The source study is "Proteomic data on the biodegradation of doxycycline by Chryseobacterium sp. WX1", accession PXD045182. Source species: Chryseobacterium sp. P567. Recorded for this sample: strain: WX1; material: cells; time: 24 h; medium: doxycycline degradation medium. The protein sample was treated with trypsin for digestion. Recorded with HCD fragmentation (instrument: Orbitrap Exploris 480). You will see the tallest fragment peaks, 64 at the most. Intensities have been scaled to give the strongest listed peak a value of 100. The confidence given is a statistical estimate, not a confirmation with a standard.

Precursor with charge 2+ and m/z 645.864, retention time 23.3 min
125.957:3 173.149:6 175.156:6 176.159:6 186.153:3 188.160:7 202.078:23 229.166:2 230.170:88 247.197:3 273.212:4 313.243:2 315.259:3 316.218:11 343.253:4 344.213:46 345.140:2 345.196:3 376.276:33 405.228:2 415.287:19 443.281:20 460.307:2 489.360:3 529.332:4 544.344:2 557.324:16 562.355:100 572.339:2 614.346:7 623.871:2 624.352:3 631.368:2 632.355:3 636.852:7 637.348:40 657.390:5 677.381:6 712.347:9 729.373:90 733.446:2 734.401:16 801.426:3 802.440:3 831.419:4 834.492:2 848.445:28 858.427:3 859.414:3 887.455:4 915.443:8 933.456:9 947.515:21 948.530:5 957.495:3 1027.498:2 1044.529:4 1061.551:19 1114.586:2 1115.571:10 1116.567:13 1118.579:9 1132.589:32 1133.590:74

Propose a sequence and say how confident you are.
[TMT6plex]-NVNGDWK[TMT6plex]
Conf.: secure, 99%

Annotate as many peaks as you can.
376.28: y1
562.36: y2
677.38: y3
734.40: y4
848.45: y5
947.52: y6
344.21: b1
443.28: b2
557.32: b3
614.35: b4
729.37: b5
544.34: y2-H2O
831.42: y5-NH3
712.35: b5-NH3
316.22: a1
415.29: a2
529.33: a3
637.35: p-NH3^2
230.17: cleaved tag